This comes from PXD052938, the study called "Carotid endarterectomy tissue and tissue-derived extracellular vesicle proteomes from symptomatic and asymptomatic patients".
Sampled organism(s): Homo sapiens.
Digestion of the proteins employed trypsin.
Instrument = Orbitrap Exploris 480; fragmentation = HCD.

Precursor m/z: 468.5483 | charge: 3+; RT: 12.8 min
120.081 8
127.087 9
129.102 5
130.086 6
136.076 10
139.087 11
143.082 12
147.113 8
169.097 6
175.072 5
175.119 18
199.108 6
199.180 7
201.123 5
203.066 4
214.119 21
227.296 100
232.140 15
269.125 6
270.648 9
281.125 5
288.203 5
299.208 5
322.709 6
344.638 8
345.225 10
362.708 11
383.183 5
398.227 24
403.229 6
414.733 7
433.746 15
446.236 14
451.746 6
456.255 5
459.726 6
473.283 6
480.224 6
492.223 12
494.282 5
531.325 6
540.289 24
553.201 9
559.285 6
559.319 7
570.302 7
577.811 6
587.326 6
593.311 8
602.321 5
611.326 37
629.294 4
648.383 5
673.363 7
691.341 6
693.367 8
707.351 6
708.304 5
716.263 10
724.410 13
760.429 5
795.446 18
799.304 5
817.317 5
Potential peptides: {"ANHDDYTNQIGR": "99%"}
Modified residues: none | Chemical formula: C57H86N20O22 | Precursor mass error: +0.4 ppm | Share of listed intensity explained: 16% | Bond coverage: 7 of 11 | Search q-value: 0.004 | Protein match: Voltage-dependent calcium channel subunit alpha-2/delta-1 (CACNA2D1, P54289) | Protein positions: 862-873 | Protein's organism: Homo sapiens | Measured neutral mass: 1402.623 Da | Cleavage: one end was not made by the enzyme
Matched peaks: y1 175.119, y2 232.140, y3 345.225, y4 473.283, y5 587.326, b5 553.201, b6 716.263, b7 817.317, y4-NH3 456.255, y5-NH3 570.302, b7-H2O 799.304, Y immonium 136.076